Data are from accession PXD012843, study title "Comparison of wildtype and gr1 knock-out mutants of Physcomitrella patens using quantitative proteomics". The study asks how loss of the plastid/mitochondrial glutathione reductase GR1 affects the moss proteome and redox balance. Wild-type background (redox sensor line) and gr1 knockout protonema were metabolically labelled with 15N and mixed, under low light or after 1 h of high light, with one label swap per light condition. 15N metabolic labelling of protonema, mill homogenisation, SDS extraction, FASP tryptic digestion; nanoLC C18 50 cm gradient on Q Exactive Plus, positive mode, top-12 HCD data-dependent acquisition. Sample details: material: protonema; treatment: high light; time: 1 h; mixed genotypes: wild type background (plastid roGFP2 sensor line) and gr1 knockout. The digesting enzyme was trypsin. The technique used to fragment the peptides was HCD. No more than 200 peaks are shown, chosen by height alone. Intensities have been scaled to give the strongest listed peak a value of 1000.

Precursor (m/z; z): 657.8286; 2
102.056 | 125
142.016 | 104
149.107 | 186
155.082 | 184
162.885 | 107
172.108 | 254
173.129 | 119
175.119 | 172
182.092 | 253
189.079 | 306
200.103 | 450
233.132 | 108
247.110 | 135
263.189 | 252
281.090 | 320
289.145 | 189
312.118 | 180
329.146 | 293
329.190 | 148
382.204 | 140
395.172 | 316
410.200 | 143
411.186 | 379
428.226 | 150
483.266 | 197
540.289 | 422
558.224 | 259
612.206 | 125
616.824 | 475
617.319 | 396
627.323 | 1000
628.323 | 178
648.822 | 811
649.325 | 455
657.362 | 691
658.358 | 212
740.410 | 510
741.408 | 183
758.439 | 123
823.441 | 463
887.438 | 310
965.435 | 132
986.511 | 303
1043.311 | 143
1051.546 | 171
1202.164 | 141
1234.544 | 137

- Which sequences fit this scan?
  QAEVM[Oxidation]ISGPGPGR - 99%

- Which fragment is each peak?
  102.056 = Imm-E, 155.082 = internal-GP, 172.108 = a2, 175.119 = y1, 182.092 = b2-H2O, 200.103 = b2, 247.110 = internal-VM[Oxidation], 312.118 = b3-NH3, 329.146 = b3, 329.190 = y3, 410.200 = b4-H2O, 411.186 = b4-NH3, 483.266 = y5, 540.289 = y6, 558.224 = b5-NH3, 627.323 = y7, 628.323 = y7+i, 648.822 = precursor-H2O(2+), 649.325 = precursor-H2O(2+)+i, 740.410 = y8, 741.408 = y8+i, 823.441 = y9-CH4SO, 887.438 = y9, 986.511 = y10

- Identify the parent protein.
  Small ribosomal subunit protein uS11c (rps11, Q6YXJ8), residues 82 to 94.